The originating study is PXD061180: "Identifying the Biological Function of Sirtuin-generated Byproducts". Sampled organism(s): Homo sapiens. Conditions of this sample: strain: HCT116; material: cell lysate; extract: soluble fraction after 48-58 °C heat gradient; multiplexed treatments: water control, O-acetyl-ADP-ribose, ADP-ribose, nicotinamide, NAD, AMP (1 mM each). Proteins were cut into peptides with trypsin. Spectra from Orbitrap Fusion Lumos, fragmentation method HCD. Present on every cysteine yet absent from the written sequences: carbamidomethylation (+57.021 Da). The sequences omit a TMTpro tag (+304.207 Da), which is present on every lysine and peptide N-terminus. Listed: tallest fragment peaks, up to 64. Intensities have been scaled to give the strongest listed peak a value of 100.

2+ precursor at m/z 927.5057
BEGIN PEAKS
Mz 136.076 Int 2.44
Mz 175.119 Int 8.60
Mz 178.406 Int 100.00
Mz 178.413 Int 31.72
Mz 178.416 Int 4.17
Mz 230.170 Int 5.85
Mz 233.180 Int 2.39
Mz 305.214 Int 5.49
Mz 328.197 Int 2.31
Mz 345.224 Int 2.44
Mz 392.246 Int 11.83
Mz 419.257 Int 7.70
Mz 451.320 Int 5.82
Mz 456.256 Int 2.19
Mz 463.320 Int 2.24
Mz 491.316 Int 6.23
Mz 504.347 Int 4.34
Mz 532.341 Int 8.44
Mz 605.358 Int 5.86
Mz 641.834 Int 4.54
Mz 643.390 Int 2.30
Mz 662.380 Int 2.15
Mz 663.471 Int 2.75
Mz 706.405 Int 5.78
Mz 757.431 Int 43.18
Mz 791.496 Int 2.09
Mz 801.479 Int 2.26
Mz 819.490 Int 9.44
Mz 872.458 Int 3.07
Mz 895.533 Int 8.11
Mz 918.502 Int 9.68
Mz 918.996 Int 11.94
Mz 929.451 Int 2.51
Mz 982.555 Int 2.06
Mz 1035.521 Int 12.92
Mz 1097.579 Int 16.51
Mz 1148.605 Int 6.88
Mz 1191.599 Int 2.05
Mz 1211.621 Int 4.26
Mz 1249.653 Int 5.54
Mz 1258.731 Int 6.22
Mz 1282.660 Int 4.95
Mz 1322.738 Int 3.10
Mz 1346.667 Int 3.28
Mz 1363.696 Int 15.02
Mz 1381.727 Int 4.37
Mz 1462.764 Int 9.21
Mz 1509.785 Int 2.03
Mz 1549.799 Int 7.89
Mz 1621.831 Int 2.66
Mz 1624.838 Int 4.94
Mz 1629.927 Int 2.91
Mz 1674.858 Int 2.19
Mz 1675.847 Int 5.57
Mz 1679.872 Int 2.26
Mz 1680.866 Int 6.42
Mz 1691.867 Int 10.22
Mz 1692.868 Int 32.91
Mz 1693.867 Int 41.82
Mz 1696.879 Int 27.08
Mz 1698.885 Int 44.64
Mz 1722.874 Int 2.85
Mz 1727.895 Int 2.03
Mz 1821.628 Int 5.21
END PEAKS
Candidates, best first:
1) SVNTIYDNAVQGLR: near certain, 99%
Modified residues: only the fixed ones
Formula: C74[13C]7H133N21[15N]2O26
Calculated monoisotopic mass: 1852.9968 Da
Matched intensity: 36%
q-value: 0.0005
Source protein: Leucine-rich repeat-containing protein 59 (LRRC59, Q96AG4)
Location: 279-292
Protein's organism: Homo sapiens
Measured neutral mass: 1852.997 Da
Residues the ladder does not order: G12-L13
Interpreted peaks: 757.431 is y7; 1097.579 is b7; 1363.696 is y12; 1035.521 is y9; 918.996 is prec-17^2+; 392.246 is b1; 918.502 is prec-18^2+; 819.490 is b5; 1462.764 is y13; 175.119 is y1; 1148.605 is y10; 491.316 is b2; 605.358 is b3; 706.405 is b4; 1249.653 is y11; 305.214 is whole tag; 1282.660 is b9; 1381.727 is b10; 1211.621 is b8; 1346.667 is y12-17; 872.458 is y8; 136.076 is imm(Y); 345.224 is y3; 328.197 is y3-17; 643.390 is y6; 801.479 is b5-18; 463.320 is a2; 456.256 is y4-17; 791.496 is a5; 982.555 is b6; 1509.785 is b11